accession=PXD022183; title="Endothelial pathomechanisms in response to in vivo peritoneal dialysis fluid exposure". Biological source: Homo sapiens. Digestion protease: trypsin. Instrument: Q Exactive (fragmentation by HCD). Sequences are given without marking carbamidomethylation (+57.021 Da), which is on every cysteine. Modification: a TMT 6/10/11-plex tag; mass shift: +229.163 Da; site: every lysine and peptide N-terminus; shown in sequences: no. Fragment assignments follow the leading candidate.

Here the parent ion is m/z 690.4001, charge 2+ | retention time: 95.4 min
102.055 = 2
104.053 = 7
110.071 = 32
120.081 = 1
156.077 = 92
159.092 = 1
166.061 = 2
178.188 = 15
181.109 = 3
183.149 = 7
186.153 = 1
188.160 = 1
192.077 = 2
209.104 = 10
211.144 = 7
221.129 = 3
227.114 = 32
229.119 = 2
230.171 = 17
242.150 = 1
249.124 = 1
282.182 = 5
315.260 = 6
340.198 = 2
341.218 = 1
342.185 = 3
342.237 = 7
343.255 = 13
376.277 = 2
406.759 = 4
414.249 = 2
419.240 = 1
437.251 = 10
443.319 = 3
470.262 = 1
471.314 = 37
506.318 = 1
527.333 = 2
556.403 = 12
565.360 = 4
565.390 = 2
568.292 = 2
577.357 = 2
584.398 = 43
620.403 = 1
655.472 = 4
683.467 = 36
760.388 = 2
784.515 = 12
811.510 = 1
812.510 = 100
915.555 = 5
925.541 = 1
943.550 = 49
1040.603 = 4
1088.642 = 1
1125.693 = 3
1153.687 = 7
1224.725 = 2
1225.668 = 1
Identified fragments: 156.08: y(1), 227.11: y(2), 340.20: y(3), 437.25: y(4), 568.29: y(5), 343.26: b(1), 471.31: b(2), 584.40: b(3), 683.47: b(4), 812.51: b(5), 943.55: b(6), 1040.60: b(7), 1153.69: b(8), 1224.73: b(9), 209.10: y(2)-H2O, 419.24: y(4)-H2O, 925.54: b(6)-H2O, 315.26: a(1), 443.32: a(2), 556.40: a(3), 655.47: a(4), 784.52: a(5), 915.56: a(6), 1125.69: a(8), 183.15: int PL-CO, 211.14: int PL, 229.12: int VE, 242.15: int QI, 282.18: int PLA, 341.22: int QIV, 342.19: int MPL, 470.26: int QIVE, 102.06: Imm-E, 104.05: Imm-M, 110.07: Imm-H, 230.17: cleaved tag
Top hit: LQIVEMPLAH, 0.99
Mods: only the fixed ones
Molecular formula: C60[13C]4H107N14[15N]O16S
Calculated monoisotopic mass: 1378.7845 Da
Explained intensity: 90%
Cleavages seen: 9 of 9
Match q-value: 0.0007
Source protein: Serpin H1 (SERPINH1, P50454)
Position in protein: 253-262
Organism: Homo sapiens
Cleavage: one end was not made by the enzyme
Stretches of unproven order: none